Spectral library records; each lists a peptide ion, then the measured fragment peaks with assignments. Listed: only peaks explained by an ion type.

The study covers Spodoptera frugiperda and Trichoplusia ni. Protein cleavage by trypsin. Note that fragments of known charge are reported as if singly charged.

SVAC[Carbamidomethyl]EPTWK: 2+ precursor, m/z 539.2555
    mz: 129.102, int: 8 y1-H2O
    mz: 130.086, int: 5 y1-NH3
    mz: 133.043, int: 3 C(cam) immonium
    mz: 147.113, int: 8 y1
    mz: 159.094, int: 7 W immonium
    mz: 159.113, int: 100 a2
    mz: 171.112, int: 2 int VA
    mz: 187.107, int: 26 b2
    mz: 199.107, int: 3 int PT
    mz: 204.080, int: 2 int AC[Carbamidomethyl]-CO
    mz: 232.075, int: 7 int AC[Carbamidomethyl]
    mz: 258.145, int: 2 b3
    mz: 290.080, int: 4 int C[Carbamidomethyl]E
    mz: 333.192, int: 13 y2
    mz: 361.117, int: 5 int AC[Carbamidomethyl]E
    mz: 367.175, int: 4 int PTW-H2O
    mz: 385.186, int: 2 int PTW
    mz: 434.239, int: 3 y3
    mz: 513.283, int: 4 y4-H2O
    mz: 531.292, int: 29 y4
    mz: 642.325, int: 7 y5-H2O
    mz: 660.334, int: 5 y5
    mz: 820.364, int: 9 y6
    mz: 891.400, int: 21 y7
Certainty: confident